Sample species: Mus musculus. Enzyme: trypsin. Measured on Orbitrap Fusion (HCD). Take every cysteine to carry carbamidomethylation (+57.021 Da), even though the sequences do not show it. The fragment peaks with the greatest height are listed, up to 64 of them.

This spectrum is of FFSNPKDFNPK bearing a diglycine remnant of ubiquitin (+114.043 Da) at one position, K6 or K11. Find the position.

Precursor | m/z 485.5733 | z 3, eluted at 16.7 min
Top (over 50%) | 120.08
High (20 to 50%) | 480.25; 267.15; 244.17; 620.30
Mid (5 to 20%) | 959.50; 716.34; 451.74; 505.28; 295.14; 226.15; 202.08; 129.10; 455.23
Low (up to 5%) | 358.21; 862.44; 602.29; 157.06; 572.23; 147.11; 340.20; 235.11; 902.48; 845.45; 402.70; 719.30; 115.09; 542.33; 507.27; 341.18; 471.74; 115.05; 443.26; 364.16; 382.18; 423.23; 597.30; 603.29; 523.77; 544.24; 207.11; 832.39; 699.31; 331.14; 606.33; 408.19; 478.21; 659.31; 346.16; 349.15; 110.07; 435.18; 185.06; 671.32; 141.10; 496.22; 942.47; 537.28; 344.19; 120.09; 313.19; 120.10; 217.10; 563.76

The modification is on K6: FFSNPK[+114.0429]DFNPK. The evidence from y2 at 244.17, y4 at 505.28 and y5 at 620.30 fits K6 and not K11.

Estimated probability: 0.99
Identified fragments:
120.08,immonium F
480.25,y7²⁺
267.15,a2
244.17,y2
620.30,y5
959.50,y7
716.34,internal PK[+114.0429]DFN
505.28,y4
295.14,b2
226.15,y2-H2O
202.08,internal SN
129.10,y1-H2O
455.23,internal PK[+114.0429]D
358.21,y3
862.44,y6
602.29,y5-H2O
147.11,y1
340.20,y3-H2O
235.11,internal FS
341.18,y3-NH3
471.74,y7-NH3²⁺
364.16,b3-H2O
382.18,b3
207.11,internal FS-CO
331.14,internal FSN-H2O
478.21,b4-H2O
349.15,internal FSN
496.22,b4
942.47,y7-NH3
537.28,y8²⁺
217.10,internal FS-H2O